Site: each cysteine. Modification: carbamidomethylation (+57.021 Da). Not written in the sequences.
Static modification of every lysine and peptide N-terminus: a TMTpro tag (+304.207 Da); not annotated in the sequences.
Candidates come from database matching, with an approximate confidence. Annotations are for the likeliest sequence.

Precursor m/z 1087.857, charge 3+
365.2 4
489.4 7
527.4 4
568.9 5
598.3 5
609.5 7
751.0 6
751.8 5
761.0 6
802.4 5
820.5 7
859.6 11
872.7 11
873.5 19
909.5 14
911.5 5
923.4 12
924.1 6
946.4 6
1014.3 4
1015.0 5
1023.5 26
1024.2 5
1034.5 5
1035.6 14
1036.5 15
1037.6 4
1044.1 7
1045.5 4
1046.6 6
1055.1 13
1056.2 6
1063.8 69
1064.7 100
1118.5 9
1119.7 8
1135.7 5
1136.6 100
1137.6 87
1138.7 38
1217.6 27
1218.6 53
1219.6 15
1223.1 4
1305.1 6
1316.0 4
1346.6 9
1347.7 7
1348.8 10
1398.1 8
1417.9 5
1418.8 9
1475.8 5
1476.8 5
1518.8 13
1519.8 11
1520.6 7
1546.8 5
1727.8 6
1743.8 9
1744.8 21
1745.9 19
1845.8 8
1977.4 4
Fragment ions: 489.4 is b2; 598.3 is y4; 609.5 is y11++; 802.4 is y6; 872.7 is y16++; 923.4 is y17++; 946.4 is y8; 1015.0 is y19++; 1023.5 is b18++; 1035.6 is b8; 1063.8 is y20++; 1118.5 is b9-H2O; 1119.7 is b9-H2O 13C; 1136.6 is b9; 1137.6 is b9 13C; 1217.6 is y11; 1346.6 is y12; 1347.7 is y12 13C; 1417.9 is b12; 1518.8 is b13; 1519.8 is b13 13C; 1743.8 is y16
First choice: AIGSGESETPPSTPTAQEPSSSGGFEFFR
Probability: 0.90
Modified residues: only the fixed ones | Formula: C136[13C]7H214N34[15N]2O51 | Matched intensity: 48% | Bonds covered: 11 of 28 | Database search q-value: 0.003 | Protein match: Guanine nucleotide exchange factor subunit RIC1 (RIC1, Q4ADV7) | Location: 984-1012

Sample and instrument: The specimen is from Homo sapiens. Recorded for this sample: strain: HEK293T; material: cell lysate, soluble fraction after heating; treatment: thermal gradient 42-62 °C (PISA); fraction: 2. Cleavage enzyme: trypsin. Instrument: Orbitrap Eclipse; fragmentation: CID. Fragment masses are of low resolution, good to about 0.5 m/z.